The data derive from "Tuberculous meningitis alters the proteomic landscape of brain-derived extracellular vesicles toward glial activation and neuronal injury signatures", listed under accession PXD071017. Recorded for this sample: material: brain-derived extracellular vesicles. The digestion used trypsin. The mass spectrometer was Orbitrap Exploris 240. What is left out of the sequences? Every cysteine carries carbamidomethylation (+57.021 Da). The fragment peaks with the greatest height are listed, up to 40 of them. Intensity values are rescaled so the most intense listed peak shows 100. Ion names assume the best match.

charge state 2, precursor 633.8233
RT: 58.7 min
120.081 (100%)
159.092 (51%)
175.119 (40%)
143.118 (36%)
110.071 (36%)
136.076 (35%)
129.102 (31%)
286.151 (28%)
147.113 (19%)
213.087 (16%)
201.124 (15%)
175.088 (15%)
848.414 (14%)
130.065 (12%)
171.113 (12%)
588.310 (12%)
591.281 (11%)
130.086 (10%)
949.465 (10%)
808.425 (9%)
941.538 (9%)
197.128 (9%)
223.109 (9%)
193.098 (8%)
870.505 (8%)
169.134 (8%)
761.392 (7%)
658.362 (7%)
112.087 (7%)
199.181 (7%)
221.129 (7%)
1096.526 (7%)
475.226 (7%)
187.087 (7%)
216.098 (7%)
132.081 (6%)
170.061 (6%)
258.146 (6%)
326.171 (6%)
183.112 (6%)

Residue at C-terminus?
That is lysine (K).

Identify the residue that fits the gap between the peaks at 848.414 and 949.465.
Gap of 101.051 observed, consistent with residue mass 101.048 for threonine (T).

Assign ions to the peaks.
147.113: y1, 591.281: y4, 761.392: y6, 848.414: y7, 949.465: y8, 475.226: y8++, 1096.526: y9, 171.113: b2, 129.102: y1-H2O, 130.086: y1-NH3, 258.146: y2-H2O, 658.362: b7-H2O, 143.118: a2, 120.081: imm. F, 159.092: imm. W

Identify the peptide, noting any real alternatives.
GIFTSGIWEEK (99%)

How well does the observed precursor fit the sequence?
Expected m/z 633.8219; deviation +2.2 ppm.

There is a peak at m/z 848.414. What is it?
At m/z 848.414: y7, corresponding to the last 7 residues (SGIWEEK), charge 1+.